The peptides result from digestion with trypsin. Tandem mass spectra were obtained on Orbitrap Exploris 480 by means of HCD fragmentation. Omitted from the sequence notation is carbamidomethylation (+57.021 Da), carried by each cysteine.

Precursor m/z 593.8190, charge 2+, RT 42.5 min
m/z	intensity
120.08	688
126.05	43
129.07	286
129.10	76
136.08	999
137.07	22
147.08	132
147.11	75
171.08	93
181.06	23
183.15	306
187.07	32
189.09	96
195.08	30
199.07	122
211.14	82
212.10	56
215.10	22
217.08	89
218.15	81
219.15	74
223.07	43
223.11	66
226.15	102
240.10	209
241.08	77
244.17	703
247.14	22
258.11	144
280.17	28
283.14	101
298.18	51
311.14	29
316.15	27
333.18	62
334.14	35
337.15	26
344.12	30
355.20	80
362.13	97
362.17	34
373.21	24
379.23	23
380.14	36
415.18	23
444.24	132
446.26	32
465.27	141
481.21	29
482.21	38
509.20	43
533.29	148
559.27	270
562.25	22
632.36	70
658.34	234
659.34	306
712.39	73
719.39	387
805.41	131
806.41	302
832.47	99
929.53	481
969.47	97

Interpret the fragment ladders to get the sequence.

For the precursor at m/z 593.8190 in charge state 2+, the neutral mass is 1185.623 Da.

y ions in order from the C-terminus, measured from water plus a proton (19.018):
y1 147.11: +128.09 = K
y2 218.15: +71.04 = A
y3 333.18: +115.03 = D
y4 446.26: +113.08 = L/I
y5 533.29: +87.03 = S
y6 632.36: +99.07 = V
y7 719.39: +87.03 = S
y8 832.47: +113.08 = L/I
y9 929.53: +97.06 = P
How far from the last y ion to MH+? 257.10 = a gap, perhaps A + W, or C(+57.02) + P, or E + Q

Putting the steps together: [257.10 Da]PLSVSLDAK. This is not a full sequence. Any L could be I.

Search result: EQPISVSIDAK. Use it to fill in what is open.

EQ weighs 257.101, for the gap of 257.10.
Peptide mass: 1185.624 Da (calculated).

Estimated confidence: 0.99
Matched peaks: y(1)-18 at 129.10, y(1) at 147.11, y(2) at 218.15, b(2)-18 at 240.10, b(2)-17 at 241.08, b(2) at 258.11, int. PIS-18 at 280.17, int. PIS at 298.18, y(3)-17 at 316.15, y(3) at 333.18, b(3)-18 at 337.15, y(4) at 446.26, y(9)^2+ at 465.27, y(5) at 533.29, y(6) at 632.36, y(7) at 719.39, y(8) at 832.47, y(9) at 929.53